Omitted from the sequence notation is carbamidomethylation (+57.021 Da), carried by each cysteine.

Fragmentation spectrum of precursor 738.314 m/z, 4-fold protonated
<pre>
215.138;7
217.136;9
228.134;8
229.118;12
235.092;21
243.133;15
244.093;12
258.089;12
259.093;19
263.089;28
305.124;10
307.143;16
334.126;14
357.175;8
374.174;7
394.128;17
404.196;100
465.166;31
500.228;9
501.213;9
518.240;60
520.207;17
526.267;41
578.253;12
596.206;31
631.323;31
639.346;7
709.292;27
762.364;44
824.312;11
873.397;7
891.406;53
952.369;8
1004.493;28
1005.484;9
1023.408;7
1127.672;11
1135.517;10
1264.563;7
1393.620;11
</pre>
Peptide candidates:
  MMMAMIDQACSSTVEEMLEMLNPCK, 99%
Modifications: only the fixed ones; Chemical formula: C118H200N30O41S8; Cleavages seen: 18 of 24; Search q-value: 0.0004; Protein match: Uncharacterized protein (PSYICH_LOCUS2983, A0A9P0CMK9); Location: 126-150; Species: Psylliodes chrysocephalus
Interpreted peaks:
404.196	y3
518.240	y4
891.406	y7
762.364	y6
465.166	b4
631.323	y5
596.206	b5
1004.493	y8
263.089	b2
709.292	b6
235.092	a2
259.093	int. EE
394.128	b3
307.143	y2
243.133	int. LE
334.126	int. MMA
258.089	int. PC
229.118	int. ID
244.093	int. DQ
1393.620	y11
824.312	b7
1135.517	y9
501.213	y4-NH3
500.228	y4-H2O
228.134	int. LN
952.369	b8
357.175	int. IDQ
1023.408	b9
374.174	int. EML
873.397	y7-H2O
215.138	int. LE-CO
1264.563	y10

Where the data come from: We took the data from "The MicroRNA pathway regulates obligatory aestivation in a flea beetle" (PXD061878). The specimen is from Psylliodes chrysocephalus. Sample conditions: material: whole body, adult females (pool of 4). Proteolytic enzyme: trypsin. Spectra were acquired by HCD fragmentation; the instrument was Q Exactive.